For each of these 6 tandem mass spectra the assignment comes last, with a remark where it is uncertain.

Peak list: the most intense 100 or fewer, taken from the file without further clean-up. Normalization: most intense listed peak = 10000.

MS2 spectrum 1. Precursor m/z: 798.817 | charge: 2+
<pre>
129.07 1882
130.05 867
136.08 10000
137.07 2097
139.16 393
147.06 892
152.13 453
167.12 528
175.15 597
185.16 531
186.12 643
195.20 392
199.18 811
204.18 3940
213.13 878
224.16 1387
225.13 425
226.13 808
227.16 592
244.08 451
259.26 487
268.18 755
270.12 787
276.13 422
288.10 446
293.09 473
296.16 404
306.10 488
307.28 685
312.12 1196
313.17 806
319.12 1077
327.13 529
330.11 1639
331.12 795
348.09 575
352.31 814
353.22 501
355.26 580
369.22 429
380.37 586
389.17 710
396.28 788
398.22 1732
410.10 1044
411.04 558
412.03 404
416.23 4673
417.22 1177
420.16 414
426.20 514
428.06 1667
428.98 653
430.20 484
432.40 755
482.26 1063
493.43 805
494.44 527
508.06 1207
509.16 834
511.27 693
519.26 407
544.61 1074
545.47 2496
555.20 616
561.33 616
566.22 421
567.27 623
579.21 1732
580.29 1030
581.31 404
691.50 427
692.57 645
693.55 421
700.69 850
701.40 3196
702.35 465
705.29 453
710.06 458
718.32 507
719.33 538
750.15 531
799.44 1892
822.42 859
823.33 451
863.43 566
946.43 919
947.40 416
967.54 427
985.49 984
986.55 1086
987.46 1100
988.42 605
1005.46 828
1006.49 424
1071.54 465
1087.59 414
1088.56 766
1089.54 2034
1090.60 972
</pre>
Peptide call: S[Phospho]PTKDS[Phospho]LEYPDGK
Probability correct: 80%
Next best: SPT[Phospho]KDS[Phospho]LEYPDGK (prob. 15%)
These differ only in where the modification sits.
Fragment ions for the leading candidate: y1 at 147.06, y2 at 204.18, y3 at 319.12, y4 at 416.23, y5 at 579.21, y1-H2O at 129.07, y2-H2O at 186.12, y4-H2O at 398.22, y5-H2O at 561.33, y9-H3PO4 at 1005.46, b2-H3PO4 at 167.12, b3-H3PO4 at 268.18, b3-H2O at 348.09, b4-H3PO4 at 396.28, b5-H3PO4 at 511.27, immonium Y at 136.08, y4 isotope at 417.22, y9-H3PO4 isotope at 1006.49

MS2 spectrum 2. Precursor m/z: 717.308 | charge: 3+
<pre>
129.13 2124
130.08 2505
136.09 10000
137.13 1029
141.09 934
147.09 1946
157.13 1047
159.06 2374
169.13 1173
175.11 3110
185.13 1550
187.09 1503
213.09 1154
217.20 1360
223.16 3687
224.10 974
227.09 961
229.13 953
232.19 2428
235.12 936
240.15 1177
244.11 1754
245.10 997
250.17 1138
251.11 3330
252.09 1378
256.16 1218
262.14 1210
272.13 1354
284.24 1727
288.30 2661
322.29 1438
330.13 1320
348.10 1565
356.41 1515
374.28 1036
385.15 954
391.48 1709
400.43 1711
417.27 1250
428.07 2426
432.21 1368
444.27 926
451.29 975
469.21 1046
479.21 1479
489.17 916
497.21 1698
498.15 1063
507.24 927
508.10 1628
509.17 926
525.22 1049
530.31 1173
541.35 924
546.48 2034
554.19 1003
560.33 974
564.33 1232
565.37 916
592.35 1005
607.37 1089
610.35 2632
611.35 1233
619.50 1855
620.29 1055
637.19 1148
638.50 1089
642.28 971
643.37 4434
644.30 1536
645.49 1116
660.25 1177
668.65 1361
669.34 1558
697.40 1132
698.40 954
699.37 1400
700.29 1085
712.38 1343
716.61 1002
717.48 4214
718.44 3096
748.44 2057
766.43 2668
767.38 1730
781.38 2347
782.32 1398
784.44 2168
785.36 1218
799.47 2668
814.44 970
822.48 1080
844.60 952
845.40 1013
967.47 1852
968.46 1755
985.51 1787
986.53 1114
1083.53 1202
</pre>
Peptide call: ETEHISSPWGESS[Phospho]PEELR
Probability correct: 90%
Next best: ETEHISSPWGES[Phospho]SPEELR (prob. 5%)
These differ only in where the modification sits.
Modifications: phosphorylation on S13 | Explained intensity: 24% | Order not fixed by the main ion series: E1-H4, P8-W9, G10-S13, P14-E15
Fragment ions for the leading candidate: y1 at 175.11, y2 at 288.30, y3 at 417.27, y5 at 643.37, y9 at 1083.53, b4 at 497.21, b5 at 610.35, b6 at 697.40, b7 at 784.44, y1-H2O at 157.13, y7-H3PO4 at 799.47, y9-H3PO4 at 985.51, b4-H2O at 479.21, b5-H2O at 592.35, b7-H2O at 766.43, immonium W at 159.06, b5 isotope at 611.35, y5 isotope at 644.30, b7 isotope at 785.36, y9-H3PO4 isotope at 986.53

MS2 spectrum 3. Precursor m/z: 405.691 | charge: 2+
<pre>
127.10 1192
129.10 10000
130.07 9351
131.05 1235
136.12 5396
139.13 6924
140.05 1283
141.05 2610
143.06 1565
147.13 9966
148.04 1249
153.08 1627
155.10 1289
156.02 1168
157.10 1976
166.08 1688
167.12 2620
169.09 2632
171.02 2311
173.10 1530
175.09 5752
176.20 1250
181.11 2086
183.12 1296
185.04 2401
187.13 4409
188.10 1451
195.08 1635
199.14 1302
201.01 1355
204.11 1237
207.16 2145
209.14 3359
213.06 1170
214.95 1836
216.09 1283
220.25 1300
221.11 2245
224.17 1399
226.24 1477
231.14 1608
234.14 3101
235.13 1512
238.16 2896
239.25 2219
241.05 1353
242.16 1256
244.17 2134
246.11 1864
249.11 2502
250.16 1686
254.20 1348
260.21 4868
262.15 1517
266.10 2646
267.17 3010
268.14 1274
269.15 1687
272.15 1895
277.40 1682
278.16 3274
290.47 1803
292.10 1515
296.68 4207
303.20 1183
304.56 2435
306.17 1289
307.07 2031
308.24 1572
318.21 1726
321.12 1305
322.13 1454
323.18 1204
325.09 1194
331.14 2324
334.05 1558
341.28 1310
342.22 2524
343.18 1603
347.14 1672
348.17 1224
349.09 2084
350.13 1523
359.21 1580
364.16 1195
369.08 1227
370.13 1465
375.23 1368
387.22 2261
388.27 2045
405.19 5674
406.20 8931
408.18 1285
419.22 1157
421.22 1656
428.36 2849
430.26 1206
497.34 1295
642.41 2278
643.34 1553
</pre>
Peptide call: APS[Phospho]GSALK
Probability correct: 70%
Next best: APSGS[Phospho]ALK (prob. 30%)
These differ only in where the modification sits.
Fragment ions for the leading candidate: y1 at 147.13, y2 at 260.21, y3 at 331.14, y6 at 642.41, b2 at 169.09, y1-H2O at 129.10, a2 at 141.05, b3-H3PO4 or y5 2+ at 238.16

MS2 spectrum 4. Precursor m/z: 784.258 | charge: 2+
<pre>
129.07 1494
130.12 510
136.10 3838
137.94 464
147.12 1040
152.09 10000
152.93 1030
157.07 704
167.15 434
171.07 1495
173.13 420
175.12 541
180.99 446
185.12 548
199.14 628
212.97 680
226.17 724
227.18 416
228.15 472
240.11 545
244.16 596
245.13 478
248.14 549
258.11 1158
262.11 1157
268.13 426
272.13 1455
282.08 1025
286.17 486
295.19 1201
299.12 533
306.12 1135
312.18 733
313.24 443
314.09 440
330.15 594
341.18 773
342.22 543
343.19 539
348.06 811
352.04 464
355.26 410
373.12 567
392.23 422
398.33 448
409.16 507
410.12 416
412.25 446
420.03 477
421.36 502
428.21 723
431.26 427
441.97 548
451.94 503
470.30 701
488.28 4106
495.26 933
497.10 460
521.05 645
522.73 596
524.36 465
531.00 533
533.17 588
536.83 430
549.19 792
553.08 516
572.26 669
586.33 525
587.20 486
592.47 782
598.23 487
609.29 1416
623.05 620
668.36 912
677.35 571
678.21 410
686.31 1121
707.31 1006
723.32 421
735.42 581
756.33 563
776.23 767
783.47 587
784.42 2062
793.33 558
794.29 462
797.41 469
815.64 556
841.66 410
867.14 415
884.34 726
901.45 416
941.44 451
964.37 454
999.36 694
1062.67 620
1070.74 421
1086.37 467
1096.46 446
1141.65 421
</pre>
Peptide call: STSPDS[Phospho]ET[Phospho]DPEDK
Probability correct: 30%
Next best: ST[Phospho]S[Phospho]PDSETDPEDK (prob. 30%); S[Phospho]TS[Phospho]PDSETDPEDK (prob. 30%)
These differ only in where the modification sits.
Fragment ions for the leading candidate: y1 at 147.12, y2 at 262.11, y1-H2O at 129.07, y2-H2O at 244.16, y5-NH3 at 586.33, b2-H2O at 171.07, b3-H2O at 258.11, b4-H2O at 355.26, a3 at 248.14, y4 or b5 at 488.28, y6-H3PO4 or b7-H3PO4 at 686.31

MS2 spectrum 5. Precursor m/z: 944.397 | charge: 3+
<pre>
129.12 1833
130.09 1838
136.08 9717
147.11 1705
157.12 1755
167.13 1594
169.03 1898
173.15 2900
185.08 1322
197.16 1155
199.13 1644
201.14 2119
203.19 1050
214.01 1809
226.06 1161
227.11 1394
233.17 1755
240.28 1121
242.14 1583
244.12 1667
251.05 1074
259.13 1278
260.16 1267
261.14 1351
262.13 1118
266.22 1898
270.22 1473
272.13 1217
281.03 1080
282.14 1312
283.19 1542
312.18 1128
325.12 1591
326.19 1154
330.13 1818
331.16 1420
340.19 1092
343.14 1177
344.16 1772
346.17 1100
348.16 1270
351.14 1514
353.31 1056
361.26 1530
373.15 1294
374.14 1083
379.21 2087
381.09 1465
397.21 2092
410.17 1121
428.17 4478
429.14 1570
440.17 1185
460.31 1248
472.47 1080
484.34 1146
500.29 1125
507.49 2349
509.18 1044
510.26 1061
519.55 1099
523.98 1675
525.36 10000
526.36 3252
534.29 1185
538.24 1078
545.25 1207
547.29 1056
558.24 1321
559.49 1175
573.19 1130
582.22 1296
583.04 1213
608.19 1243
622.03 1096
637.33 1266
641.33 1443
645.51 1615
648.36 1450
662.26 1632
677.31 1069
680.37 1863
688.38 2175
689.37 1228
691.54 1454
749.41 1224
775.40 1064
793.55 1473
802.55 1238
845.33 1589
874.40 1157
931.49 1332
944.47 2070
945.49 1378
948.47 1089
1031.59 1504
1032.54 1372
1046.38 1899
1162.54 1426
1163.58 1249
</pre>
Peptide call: GRS[Phospho]PSDISS[Phospho]DVS[Phospho]IQMTQNYPPAIK
Probability correct: 20%
Next best: GRS[Phospho]PS[Phospho]DISS[Phospho]DVSIQMTQNYPPAIK (prob. 15%); GRS[Phospho]PS[Phospho]DIS[Phospho]SDVSIQMTQNYPPAIK (prob. 15%); GRS[Phospho]PSDIS[Phospho]SDVS[Phospho]IQMTQNYPPAIK (prob. 15%)
These differ only in where the modification sits.
Fragment ions for the leading candidate: y1 at 147.11, y4 at 428.17, y5 at 525.36, y6 at 688.38, y7 at 802.55, y9 at 1031.59, y10 at 1162.54, b2 at 214.01, b3 at 381.09, b6 at 680.37, y1-H2O at 129.12, b6-H2O at 662.26, b3-H3PO4 or b5 2+ at 283.19, immonium Y at 136.08, y4 isotope at 429.14, y5 isotope at 526.36, y6 isotope at 689.37, y10 isotope at 1163.58

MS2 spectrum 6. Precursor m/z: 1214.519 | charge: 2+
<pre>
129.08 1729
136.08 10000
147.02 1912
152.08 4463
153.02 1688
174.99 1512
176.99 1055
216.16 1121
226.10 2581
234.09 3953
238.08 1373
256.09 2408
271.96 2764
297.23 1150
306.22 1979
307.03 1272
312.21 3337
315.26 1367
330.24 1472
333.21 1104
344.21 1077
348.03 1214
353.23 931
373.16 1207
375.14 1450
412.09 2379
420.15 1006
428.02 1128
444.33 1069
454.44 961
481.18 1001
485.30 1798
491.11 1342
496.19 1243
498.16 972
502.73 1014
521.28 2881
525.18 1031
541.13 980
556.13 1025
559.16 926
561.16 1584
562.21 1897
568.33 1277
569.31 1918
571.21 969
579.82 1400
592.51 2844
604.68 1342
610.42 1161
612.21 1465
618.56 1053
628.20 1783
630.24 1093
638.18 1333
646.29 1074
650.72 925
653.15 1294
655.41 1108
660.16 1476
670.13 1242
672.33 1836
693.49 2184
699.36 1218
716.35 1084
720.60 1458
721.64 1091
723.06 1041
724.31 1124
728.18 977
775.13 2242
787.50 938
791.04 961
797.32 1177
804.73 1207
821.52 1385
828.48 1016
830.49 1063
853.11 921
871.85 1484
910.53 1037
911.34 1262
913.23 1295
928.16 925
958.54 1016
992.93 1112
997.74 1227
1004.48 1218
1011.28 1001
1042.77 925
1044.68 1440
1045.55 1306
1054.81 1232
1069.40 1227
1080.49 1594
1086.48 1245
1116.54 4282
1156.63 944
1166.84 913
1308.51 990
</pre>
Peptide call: no peptide assigned

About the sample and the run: Source organism: Mus musculus. The experiment used Orbitrap Fusion Lumos as its mass spectrometer. Expect fragment mass errors of up to 0.5 m/z.